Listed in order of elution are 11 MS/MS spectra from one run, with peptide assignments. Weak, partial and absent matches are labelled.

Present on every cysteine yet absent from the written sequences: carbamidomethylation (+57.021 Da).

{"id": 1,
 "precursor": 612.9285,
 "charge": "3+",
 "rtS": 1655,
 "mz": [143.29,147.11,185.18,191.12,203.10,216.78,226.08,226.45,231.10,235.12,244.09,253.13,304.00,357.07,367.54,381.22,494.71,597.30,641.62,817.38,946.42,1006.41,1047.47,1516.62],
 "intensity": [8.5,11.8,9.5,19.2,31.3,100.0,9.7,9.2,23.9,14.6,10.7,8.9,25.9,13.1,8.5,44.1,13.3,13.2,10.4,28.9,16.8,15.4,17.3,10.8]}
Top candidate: TENEGGMATEGYTDPHK
Confidence: probable
Calculated monoisotopic mass: 1835.7632 Da; Bond coverage: 7 of 16; Order not fixed by the main ion series: T1-E2, N3-A8, G11-Y12, T13-D14, P15-H16
Ions assigned: y1+ (147.11) | y3++ (191.12) | a2+ (203.10) | internal EN-H2O (226.08) | b2+ (231.10) | internal PH (235.12) | internal EN (244.09) | y3+ (381.22) | y5+ (597.30) | y7+ (817.38) | y8+ (946.42) | y9+ (1047.47)

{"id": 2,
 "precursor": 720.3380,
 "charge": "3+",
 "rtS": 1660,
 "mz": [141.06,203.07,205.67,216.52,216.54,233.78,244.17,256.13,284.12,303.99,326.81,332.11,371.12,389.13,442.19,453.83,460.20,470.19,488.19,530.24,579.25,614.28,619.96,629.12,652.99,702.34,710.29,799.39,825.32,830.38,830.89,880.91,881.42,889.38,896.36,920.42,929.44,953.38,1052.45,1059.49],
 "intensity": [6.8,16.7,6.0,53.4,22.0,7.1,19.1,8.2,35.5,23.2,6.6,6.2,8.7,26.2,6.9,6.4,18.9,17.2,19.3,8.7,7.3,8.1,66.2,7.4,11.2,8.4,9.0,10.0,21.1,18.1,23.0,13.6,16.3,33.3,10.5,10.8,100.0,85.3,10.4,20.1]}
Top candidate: DSVPTANGETKPEEETETPK
Confidence: probable
Calculated monoisotopic mass: 2157.9914 Da; Bond coverage: 6 of 19; Order not fixed by the main ion series: D1-S2, A6-K11, P12-T18, P19-K20
Ions assigned: b2+ (203.07) | y2+ (244.17) | b3-H2O+ (284.12) | y9++ (530.24) | y17+++ (619.96) | y18+++ (652.99) | y15++ (830.38) | y15++ iso1 (830.89) | y16++ (880.91) | y17-H2O++ (920.42) | y17++ (929.44) | y9+ (1059.49)
Likely interfering peptide: GTDDVGADM[+15.9949]QEMR, 2+, precursor 720.79. Ions: b4+ (389.13) | b5+ (488.19) | y6+ (825.32) | y7+ (896.36) | y8+ (953.38) | y9+ (1052.45)

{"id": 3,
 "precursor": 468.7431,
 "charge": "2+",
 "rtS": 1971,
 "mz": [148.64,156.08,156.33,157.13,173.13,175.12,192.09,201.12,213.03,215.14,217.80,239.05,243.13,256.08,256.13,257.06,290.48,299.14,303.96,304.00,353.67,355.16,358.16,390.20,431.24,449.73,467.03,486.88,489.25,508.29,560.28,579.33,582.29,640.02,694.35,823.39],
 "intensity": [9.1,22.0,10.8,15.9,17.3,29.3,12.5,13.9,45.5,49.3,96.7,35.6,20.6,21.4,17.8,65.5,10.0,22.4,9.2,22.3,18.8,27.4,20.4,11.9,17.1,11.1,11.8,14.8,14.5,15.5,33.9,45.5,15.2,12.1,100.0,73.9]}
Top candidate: IEDAGIYR
Confidence: secure
Calculated monoisotopic mass: 935.4712 Da; Bond coverage: 5 of 7; Order not fixed by the main ion series: G5-Y7
Ions assigned: y1+ (175.12) | a2+ (215.14) | b2+ (243.13) | b3+ (358.16) | y4+ (508.29) | y5+ (579.33) | y6+ (694.35) | y7+ (823.39)

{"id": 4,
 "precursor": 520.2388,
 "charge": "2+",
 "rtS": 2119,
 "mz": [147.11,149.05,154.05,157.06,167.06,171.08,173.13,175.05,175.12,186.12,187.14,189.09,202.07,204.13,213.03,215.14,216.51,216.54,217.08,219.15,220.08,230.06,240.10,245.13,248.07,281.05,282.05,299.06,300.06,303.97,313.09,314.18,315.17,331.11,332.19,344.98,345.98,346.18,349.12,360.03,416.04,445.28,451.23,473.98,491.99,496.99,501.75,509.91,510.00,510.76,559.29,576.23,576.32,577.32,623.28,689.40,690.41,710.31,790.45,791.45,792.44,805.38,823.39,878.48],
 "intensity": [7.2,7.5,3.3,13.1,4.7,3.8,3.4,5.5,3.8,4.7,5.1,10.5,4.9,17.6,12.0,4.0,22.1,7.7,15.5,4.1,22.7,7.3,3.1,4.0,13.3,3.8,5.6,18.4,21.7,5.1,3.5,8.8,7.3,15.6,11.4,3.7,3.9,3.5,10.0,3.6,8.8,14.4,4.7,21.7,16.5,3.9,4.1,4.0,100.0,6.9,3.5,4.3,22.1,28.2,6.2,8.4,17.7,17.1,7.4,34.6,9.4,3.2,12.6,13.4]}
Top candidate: SELSGDFER
Confidence: probable
Calculated monoisotopic mass: 1038.4618 Da; Bond coverage: 5 of 8; Order not fixed by the main ion series: S1-E2, G5-D6, F7-E8
Ions assigned: y1+ (175.12) | a2+ (189.09) | b2+ (217.08) | y3+ (451.23) | y5+ (623.28) | y6+ (710.31) | y7-H2O+ (805.38) | y7+ (823.39)

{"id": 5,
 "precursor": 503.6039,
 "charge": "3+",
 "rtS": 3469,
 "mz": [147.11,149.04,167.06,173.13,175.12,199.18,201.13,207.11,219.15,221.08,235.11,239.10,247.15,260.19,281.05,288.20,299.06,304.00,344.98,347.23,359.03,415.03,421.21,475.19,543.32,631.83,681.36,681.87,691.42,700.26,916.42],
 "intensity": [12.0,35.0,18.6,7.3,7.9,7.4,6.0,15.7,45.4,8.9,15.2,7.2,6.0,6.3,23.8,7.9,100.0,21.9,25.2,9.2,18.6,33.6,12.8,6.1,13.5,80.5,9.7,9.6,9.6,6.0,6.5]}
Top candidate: FVTESDRDVLSLK
Confidence: probable
Calculated monoisotopic mass: 1507.7882 Da; Bond coverage: 5 of 12; Order not fixed by the main ion series: T3-L10
Ions assigned: y1+ (147.11) | a2+ (219.15) | b2+ (247.15) | y2+ (260.19) | y3+ (347.23) | y11++ (631.83) | y12++ (681.36)

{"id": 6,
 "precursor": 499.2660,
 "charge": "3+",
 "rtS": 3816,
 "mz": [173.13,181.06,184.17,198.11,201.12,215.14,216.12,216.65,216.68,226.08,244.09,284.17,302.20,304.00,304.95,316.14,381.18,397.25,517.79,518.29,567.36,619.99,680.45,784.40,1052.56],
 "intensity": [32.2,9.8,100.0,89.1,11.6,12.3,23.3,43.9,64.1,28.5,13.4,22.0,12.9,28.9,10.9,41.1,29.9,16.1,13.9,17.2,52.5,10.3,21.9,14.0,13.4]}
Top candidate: ENSIENEIAVLHK
Confidence: probable
Calculated monoisotopic mass: 1494.7678 Da; Bond coverage: 6 of 12; Order not fixed by the main ion series: E1-N2, S3-I4, E5-E7, A9-V10, H12-K13
Ions assigned: b2-H2O+ (226.08) | b2+ (244.09) | y2+ (284.17) | y3+ (397.25) | y9-H2O++ (517.79) | y9-H2O++ iso1 (518.29) | y5+ (567.36) | y6+ (680.45) | y9+ (1052.56)

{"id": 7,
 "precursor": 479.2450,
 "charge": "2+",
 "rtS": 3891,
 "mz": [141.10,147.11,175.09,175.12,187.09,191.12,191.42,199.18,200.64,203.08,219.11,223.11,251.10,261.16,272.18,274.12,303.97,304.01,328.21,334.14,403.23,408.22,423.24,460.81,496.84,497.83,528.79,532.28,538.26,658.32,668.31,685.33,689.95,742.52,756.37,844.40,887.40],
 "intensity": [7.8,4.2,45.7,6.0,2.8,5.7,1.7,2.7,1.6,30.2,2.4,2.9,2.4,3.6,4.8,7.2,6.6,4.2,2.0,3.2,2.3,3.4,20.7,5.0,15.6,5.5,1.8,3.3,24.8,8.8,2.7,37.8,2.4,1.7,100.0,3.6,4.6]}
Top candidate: LWSYFNK
Confidence: probable
Calculated monoisotopic mass: 956.4756 Da; Bond coverage: 5 of 6; Order not fixed by the main ion series: S3-Y4
Ions assigned: y1+ (147.11) | y2+ (261.16) | a2+ (272.18) | y3+ (408.22) | y5+ (658.32) | y6+ (844.40)

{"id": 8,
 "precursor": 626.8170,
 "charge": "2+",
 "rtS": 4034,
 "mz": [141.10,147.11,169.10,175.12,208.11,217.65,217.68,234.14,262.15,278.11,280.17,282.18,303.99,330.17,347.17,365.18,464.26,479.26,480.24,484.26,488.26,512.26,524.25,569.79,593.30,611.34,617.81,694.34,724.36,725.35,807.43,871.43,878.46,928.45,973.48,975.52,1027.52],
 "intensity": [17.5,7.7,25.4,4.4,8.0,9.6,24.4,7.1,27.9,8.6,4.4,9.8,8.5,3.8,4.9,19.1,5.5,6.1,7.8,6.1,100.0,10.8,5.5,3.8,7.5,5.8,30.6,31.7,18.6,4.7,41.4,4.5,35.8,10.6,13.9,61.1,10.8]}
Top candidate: GGYPALTEVMSK
Confidence: secure
Calculated monoisotopic mass: 1251.6169 Da; Bond coverage: 10 of 11; Order not fixed by the main ion series: none
Ions assigned: internal PA-CO (141.10) | y1+ (147.11) | internal PA (169.10) | y2+ (234.14) | b3+ (278.11) | internal PAL (282.18) | internal TEV (330.17) | y3-H2O+ (347.17) | y3+ (365.18) | y4+ (464.26) | y9-H2O++ (479.26) | y9++ (488.26) | y10++ (569.79) | y5+ (593.30) | internal PALTEV (611.34) | precursor-H2O++ (617.81) | y6+ (694.34) | y7+ (807.43) | y8+ (878.46) | y9+ (975.52)

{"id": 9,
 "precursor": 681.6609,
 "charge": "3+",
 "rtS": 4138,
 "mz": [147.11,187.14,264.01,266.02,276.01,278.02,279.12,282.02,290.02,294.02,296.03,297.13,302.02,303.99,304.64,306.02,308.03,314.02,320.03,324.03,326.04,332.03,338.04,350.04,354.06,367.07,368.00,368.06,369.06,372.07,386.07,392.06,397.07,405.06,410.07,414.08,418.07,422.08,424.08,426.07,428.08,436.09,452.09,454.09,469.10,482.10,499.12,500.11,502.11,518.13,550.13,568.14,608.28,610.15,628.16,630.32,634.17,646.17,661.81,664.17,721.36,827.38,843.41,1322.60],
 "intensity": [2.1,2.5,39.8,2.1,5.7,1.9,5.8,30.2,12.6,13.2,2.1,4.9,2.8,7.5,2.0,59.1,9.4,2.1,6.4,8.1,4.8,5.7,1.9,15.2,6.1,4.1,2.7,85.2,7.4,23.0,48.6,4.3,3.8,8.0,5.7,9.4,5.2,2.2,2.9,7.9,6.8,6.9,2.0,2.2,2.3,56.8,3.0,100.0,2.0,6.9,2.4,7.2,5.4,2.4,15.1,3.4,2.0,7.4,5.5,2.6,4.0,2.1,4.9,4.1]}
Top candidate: SHSAPQIPEDDIDQYLSK
Confidence: uncertain
Ions assigned: y1+ (147.11) | b6++ (304.64) | b6+ (608.28) | y11++ (661.81) | b7+ (721.36) | y11+ (1322.60)

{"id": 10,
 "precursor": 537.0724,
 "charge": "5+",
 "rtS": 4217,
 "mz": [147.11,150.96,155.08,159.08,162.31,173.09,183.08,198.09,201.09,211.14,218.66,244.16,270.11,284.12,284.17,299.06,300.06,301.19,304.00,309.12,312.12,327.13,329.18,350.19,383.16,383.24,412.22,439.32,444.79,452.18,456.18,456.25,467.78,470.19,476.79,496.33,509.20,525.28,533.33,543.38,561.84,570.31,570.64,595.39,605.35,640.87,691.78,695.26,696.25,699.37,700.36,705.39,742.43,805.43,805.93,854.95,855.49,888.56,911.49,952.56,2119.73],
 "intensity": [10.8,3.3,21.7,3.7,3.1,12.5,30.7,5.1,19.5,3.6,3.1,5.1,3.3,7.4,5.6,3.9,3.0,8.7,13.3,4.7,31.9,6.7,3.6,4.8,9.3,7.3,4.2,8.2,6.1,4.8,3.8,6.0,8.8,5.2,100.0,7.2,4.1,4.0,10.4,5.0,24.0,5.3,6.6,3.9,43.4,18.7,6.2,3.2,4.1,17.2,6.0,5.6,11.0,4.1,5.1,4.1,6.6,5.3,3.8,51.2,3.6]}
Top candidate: EQPDNEFLVSSHIHLHVPEGATPK
Confidence: probable
Calculated monoisotopic mass: 2680.3245 Da; Bond coverage: 7 of 23; Order not fixed by the main ion series: E1-D4, N5-F7, S10-V17, P18-T22
Ions assigned: y1+ (147.11) | y2+ (244.16) | y7++ (350.19) | b4-H2O+ (452.18) | y5-NH3+ (456.25) | b4+ (470.19) | y16+++ (570.31) | b6-H2O+ (695.26) | b6-NH3+ (696.25) | y7+ (699.37) | y15++ (805.43) | y15++ iso1 (805.93) | y16++ (854.95) | y17++ (911.49)

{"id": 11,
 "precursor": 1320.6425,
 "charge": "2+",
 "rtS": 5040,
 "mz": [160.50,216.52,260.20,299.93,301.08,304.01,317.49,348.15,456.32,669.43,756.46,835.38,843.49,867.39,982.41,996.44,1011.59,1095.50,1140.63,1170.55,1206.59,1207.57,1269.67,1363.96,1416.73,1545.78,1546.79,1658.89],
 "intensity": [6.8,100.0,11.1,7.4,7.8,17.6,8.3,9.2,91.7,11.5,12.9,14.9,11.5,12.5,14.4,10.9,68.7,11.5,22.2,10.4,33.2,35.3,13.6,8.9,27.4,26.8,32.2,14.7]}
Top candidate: VEPYSSTAM[+15.9949]IEFEEPASSGGVPVLK
Confidence: secure
Calculated monoisotopic mass: 2639.2677 Da; Bond coverage: 13 of 24; Order not fixed by the main ion series: V1-E2, P3-A8, P15-A16, G19-V21, P22-V23, L24-K25
Ions assigned: y2+ (260.20) | internal PYS (348.15) | y4+ (456.32) | y7+ (669.43) | y8+ (756.46) | b8+ (835.38) | y9+ (843.49) | b9+ (982.41) | y11+ (1011.59) | b10+ (1095.50) | y12+ (1140.63) | y23++ (1206.59) | y13+ (1269.67) | y14+ (1416.73) | y15+ (1545.78) | y15+ iso1 (1546.79) | y16+ (1658.89)

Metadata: Derived from Danio rerio. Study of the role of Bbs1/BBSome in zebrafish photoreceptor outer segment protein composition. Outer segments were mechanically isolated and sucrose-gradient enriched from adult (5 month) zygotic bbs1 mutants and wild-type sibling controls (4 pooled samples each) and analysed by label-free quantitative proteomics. Enzyme used for proteolysis: trypsin. Peptides were fragmented with HCD and the spectra were recorded on Q Exactive HF.